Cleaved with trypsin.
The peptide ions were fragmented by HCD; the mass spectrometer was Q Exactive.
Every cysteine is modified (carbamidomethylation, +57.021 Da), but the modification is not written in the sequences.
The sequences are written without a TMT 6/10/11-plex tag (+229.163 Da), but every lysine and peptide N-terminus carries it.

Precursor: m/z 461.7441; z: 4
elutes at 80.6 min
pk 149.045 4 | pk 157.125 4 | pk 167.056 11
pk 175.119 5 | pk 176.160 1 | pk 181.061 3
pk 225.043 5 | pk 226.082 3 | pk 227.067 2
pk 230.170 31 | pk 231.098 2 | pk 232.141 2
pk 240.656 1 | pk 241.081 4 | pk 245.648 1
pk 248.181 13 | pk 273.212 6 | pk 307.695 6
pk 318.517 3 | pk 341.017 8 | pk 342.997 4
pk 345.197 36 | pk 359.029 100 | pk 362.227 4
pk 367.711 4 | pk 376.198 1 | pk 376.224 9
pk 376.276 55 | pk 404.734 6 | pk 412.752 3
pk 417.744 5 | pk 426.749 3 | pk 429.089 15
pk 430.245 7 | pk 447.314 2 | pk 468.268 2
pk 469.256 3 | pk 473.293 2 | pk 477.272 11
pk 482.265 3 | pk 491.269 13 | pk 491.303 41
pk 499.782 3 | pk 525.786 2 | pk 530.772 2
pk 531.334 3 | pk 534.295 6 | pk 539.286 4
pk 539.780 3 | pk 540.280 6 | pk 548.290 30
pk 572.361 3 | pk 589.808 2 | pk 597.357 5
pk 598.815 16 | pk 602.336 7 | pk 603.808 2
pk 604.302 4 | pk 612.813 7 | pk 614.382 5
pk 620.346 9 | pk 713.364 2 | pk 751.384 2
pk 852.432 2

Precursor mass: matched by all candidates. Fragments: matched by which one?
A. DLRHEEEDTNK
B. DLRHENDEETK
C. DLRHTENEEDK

Candidate C.

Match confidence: 0.99
Fragment assignments: 376.28: y1, 491.30: y2, 620.35: y3, 345.20: b1, 614.38: b3, 307.70: b3^2, 376.22: b4^2, 426.75: b5^2, 491.27: b6^2, 548.29: b7^2, 612.81: b8^2, 473.29: y2-H2O, 602.34: y3-H2O, 597.36: b3-NH3, 367.71: b4-NH3^2, 417.74: b5-H2O^2, 482.27: b6-H2O^2, 539.29: b7-H2O^2, 539.78: b7-NH3^2, 603.81: b8-H2O^2, 604.30: b8-NH3^2, 231.10: internal-TE, 230.17: intact tag